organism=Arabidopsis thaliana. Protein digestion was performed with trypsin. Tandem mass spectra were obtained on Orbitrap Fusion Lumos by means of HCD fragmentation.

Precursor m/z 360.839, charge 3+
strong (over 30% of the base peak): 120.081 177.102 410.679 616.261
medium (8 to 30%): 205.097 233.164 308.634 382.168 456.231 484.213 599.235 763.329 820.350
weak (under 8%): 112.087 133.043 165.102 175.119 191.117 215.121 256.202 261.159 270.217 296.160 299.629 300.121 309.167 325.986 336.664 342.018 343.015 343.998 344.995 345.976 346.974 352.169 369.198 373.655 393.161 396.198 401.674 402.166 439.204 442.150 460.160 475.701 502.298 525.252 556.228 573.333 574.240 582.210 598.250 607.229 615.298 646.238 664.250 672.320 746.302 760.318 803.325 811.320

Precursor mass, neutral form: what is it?
It comes to 1079.495 Da, via (m/z − 1.00728) × 3.

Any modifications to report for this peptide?
Yes. Mods: carbamidomethylation on C5 and carbamidomethylation on H7.

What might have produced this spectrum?
1. LFGFC[+57.0215]SH[+57.0215]R 0.90

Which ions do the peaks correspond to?
F immonium (120.081), y6(2+) (410.679), y4 (616.261), int FG-CO (177.102), y5(2+) (382.168), y3 (456.231), a2 (233.164), y7(2+) (484.213), y4(2+) (308.634), y6 (820.350), y4-NH3 (599.235), int FG (205.097), y5 (763.329), y4-NH3(2+) (300.121), C(cam) immonium (133.043), y1 (175.119), y6-NH3 (803.325), y3-NH3 (439.204), y2 (369.198), y6-NH3(2+) (402.166), b2 (261.159), R-NH3 immonium (112.087), y5-NH3 (746.302), y4-H2O (598.250), y7-NH3(2+) (475.701), y5-NH3(2+) (373.655), int C[+57.0215]SH[+57.0215] (442.150), y2-NH3 (352.169), y4-H2O(2+) (299.629), y6-H2O(2+) (401.674)

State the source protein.
Probable leucine-rich repeat receptor-like protein kinase At1g35710 (At1g35710, Q9LP24), residues 915 to 922; it is shared, with other genes numbering 8.

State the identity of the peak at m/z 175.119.
At m/z 175.119 the ion is y1, which denotes the last residue (R), charge 1+.

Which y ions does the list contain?
y1, y2, y3, y4, y5, y6 and y7.

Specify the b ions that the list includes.
b2.